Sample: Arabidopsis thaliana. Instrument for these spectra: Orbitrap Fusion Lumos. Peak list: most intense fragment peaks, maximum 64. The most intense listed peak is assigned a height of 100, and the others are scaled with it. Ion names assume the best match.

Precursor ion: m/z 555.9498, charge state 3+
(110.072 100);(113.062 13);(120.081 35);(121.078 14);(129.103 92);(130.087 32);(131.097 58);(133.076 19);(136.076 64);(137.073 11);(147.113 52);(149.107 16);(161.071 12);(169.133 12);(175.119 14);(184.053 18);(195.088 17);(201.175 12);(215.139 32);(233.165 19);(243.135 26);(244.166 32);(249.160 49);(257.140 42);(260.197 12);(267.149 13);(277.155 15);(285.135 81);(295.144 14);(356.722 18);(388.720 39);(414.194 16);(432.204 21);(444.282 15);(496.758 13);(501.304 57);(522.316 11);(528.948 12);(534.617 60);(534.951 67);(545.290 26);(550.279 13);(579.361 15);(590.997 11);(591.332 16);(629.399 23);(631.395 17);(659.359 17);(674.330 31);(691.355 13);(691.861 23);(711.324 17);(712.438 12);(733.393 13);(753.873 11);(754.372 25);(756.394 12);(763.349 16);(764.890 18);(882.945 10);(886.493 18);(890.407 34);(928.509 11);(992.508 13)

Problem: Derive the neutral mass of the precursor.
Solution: 1664.828 Da, the result of (m/z minus 1.00728) times 3.

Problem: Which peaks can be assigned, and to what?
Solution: 147.113 (y1 +K); 260.197 (y2 +L); 444.282 (y4 +PS); 501.304 (y5 +G); 629.399 (y6 +K); 388.720 (y7^2+ +M[+15.9949]); 992.508 (y9 +TD); 496.758 (y9^2+); 691.355 (y12^2+ +FLE); 764.890 (y13^2+ +F); 285.135 (b2 +HF); 432.204 (b3 +F); 545.290 (b4 +L); 674.330 (b5 +E); 890.407 (b7 +TD); 129.103 (y1-H2O); 130.087 (y1-NH3); 712.438 (y7-CH4SO); 356.722 (y7-CH4SO^2+); 928.509 (y9-CH4SO); 659.359 (y12-CH4SO^2+); 414.194 (b3-H2O); 257.140 (a2); 534.617 (prec-CH4SO^3+); 550.279 (prec-NH3^3+); 215.139 (internal-LE-CO); 243.135 (internal-LE); 267.149 (internal-FF-CO); 295.144 (internal-FF); 110.072 (imm(H)); 120.081 (imm(F)); 534.951 (prec-CH4SO^3+ M+1)

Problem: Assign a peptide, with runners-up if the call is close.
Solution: HFFLETDM[+15.9949]KGPSLK, 0.99